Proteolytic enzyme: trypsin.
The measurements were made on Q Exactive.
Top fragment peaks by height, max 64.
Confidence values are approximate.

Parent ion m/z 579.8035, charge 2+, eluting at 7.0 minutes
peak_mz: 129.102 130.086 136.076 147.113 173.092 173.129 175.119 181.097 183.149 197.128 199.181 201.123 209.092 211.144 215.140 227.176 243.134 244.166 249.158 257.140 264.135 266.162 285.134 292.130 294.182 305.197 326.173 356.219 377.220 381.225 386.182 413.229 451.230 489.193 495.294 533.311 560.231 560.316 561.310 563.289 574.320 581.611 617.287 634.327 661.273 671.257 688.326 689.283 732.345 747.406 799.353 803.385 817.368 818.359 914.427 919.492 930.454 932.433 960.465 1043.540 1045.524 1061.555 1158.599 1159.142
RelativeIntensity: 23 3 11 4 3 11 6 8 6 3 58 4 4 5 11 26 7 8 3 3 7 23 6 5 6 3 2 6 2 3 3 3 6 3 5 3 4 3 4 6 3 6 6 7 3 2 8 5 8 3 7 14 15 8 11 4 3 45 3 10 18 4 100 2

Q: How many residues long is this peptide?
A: 10 residues long.

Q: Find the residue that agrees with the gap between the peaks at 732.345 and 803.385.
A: The separation is 71.040, consistent with alanine (A) at residue mass 71.037.

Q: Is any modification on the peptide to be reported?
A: No, none to report.

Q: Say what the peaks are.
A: 199.18 -> a2; 227.18 -> b2; 244.17 -> y2; 356.22 -> b3; 381.23 -> y3; 386.18 -> int TFH; 413.23 -> int FHK; 489.19 -> int CTFH; 732.35 -> y6; 803.39 -> y7; 914.43 -> y8-H2O; 932.43 -> y8; 1043.54 -> b9; 1045.52 -> y9; 1158.60 -> p

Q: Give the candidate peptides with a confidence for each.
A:
#1 LLEACTFHKP	0.99

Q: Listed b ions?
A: b2, b3 and b9.

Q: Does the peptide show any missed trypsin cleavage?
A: Zero.